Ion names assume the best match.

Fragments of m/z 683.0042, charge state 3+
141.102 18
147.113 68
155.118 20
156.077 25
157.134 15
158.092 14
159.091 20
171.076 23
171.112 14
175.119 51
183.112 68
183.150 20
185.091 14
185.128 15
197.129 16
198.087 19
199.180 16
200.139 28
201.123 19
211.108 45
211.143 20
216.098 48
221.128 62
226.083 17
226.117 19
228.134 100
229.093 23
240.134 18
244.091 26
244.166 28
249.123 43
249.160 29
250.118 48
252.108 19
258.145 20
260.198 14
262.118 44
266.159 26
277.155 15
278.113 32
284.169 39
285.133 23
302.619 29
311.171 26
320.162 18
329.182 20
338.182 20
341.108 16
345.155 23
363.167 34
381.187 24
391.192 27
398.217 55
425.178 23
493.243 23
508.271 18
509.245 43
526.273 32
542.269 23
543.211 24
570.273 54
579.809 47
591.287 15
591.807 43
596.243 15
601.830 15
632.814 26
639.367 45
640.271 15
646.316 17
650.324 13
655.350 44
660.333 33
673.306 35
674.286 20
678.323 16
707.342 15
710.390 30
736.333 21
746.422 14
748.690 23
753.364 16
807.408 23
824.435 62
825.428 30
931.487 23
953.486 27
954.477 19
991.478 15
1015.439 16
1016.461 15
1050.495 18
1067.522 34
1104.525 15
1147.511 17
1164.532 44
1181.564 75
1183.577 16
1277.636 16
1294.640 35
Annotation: y1 (147.113); y2 (284.169); y3 (398.217); y4 (526.273); y5 (639.367); y6 (710.390); y7 (824.435); y8 (953.486); y9 (1067.522); y10 (1181.564); y10^2 (591.287); y11 (1294.640); b2 (228.134); b3 (329.182); b6 (753.364); y2-H2O (266.159); y3-NH3 (381.187); y4-NH3 (509.245); y7-NH3 (807.408); y9-NH3 (1050.495); y10-NH3 (1164.532); y11-NH3 (1277.636); b2-NH3 (211.108); b3-H2O (311.171); b6-NH3 (736.333); a2 (200.139); int(NTF-H2O) (345.155); int(NTF) (363.167); int(FNY) (425.178)
Possible identities:
#1 INTFNYINNENAIQNHK, 99%
Modified residues: none | Chemical formula: C89H135N27O29 | Mass error: -0.6 ppm | Intensity explained: 38% | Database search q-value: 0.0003 | Protein: Uncharacterized protein (PF3D7_0922800, C0H552) | Position in protein: 1175-1191 | Observed mass: 2045.991 Da | Order not fixed by the main ion series: I1-N2, F4-Y6

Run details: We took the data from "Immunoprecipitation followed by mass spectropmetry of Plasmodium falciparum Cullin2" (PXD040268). The analysed material came from Plasmodium falciparum 3D7. enzyme=trypsin. Data were collected with HCD fragmentation on Q Exactive HF.